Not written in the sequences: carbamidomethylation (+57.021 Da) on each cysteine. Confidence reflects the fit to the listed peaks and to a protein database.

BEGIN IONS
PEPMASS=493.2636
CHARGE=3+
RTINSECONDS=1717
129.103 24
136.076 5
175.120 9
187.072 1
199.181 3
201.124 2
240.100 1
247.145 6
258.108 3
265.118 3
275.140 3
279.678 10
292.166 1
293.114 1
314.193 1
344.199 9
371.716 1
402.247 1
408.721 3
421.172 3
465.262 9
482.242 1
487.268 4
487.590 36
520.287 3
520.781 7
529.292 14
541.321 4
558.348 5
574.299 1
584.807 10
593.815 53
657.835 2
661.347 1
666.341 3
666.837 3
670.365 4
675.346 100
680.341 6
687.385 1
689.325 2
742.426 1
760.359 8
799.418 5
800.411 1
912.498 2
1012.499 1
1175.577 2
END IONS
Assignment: KYEQIEEGAVRR
Reliability: 99%
Not ruled out: nothing close
PTMs: none
Precursor mass error: +0.3 ppm
Backbone bonds with an ion: 8 of 11
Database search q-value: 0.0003
Protein match: Obscurin-like protein 1 (Obsl1, D3YYU8)
Taxon: Mus musculus
Assignments: y1 = 175.120 | y5 = 558.348 | y5^2 = 279.678 | y6 = 687.385 | y6^2 = 344.199 | y7^2 = 408.721 | y8^2 = 465.262 | y9^2 = 529.292 | y10^2 = 593.815 | y11^2 = 675.346 | b2 = 292.166 | b4^2 = 275.140 | y2-NH3 = 314.193 | y5-NH3 = 541.321 | y6-NH3 = 670.365 | y8-NH3 = 912.498 | y9-H2O^2 = 520.287 | y9-NH3^2 = 520.781 | y10-H2O^2 = 584.807 | y11-H2O^2 = 666.341 | y11-NH3^2 = 666.837 | precursor-NH3^3 = 487.590 | internal EG = 187.072 | internal EQ-H2O = 240.100 | internal EQ = 258.108 | internal YE-CO = 265.118 | internal YE = 293.114 | internal YEQ = 421.172 | imm. Y = 136.076

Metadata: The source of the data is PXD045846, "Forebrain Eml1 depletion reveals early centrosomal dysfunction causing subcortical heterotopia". This one is from Mus musculus. Experimental condition: strain: Neuro2A; material: cells; genotype: BioID-EML1 wild type; treatment: biotin; dose: 0.05 mM; extract: streptavidin pull-down of biotinylated proteins. Protein digestion was performed with trypsin. The spectra come from Q Exactive, and fragmentation was by HCD.